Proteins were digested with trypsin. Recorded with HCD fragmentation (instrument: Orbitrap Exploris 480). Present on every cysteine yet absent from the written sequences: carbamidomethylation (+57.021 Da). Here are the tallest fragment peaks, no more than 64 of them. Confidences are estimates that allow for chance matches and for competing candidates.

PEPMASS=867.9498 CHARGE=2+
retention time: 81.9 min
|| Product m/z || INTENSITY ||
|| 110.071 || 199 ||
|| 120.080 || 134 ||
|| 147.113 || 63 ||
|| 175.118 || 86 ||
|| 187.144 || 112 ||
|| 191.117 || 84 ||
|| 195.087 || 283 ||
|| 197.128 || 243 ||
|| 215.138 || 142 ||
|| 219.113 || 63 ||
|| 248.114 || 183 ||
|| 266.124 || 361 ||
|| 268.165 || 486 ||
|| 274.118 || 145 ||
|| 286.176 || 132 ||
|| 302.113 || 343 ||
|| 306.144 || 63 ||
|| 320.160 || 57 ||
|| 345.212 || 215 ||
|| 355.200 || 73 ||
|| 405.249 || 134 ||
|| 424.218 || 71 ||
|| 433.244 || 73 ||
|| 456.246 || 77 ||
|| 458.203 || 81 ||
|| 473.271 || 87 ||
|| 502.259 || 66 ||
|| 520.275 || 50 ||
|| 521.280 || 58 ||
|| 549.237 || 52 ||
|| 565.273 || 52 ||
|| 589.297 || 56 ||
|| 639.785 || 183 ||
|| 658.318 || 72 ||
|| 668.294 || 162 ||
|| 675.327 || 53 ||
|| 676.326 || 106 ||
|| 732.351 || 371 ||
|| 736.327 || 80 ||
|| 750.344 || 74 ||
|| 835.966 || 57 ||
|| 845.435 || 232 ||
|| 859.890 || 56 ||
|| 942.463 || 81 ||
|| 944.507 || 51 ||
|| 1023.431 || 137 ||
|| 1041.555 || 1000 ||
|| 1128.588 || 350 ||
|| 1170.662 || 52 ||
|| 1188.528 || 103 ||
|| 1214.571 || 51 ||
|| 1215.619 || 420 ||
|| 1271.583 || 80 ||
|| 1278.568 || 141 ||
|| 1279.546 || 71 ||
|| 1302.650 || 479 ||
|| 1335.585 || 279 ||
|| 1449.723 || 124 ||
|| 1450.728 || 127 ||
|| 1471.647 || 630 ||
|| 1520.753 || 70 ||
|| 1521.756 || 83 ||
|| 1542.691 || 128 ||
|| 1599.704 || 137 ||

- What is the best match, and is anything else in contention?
  1. LTAFSSSPVLGSDQPTK	99%

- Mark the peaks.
  y(1) (147.11), y(3) (345.21), y(4) (473.27), y(6) (675.33), y(7) (732.35), y(8) (845.44), y(9) (944.51), y(10) (1041.56), y(10)^2 (521.28), y(11) (1128.59), y(12) (1215.62), y(13) (1302.65), y(14) (1449.72), y(15) (1520.75), b(2) (215.14), b(3) (286.18), b(4) (433.24), b(5) (520.28), y(4)-17 (456.25), b(2)-18 (197.13), b(3)-18 (268.17), b(6)-18 (589.30), b(7)-18 (676.33), a(2) (187.14), a(4) (405.25), internal AF-28 (191.12), internal AF (219.11), internal AFS (306.14), internal TAF (320.16), immonium F (120.08), y(14) 13C (1450.73), y(15) 13C (1521.76)
Likely also present: HGAPADMDEYQSFLR, charge 2, m/z 868.89; its peaks: y(1) (175.12), b(2) (195.09), b(3) (266.12), b(6) (549.24), y(7) (942.46), y(9) (1188.53), y(12) (1471.65), y(13) (1542.69), y(14) (1599.70)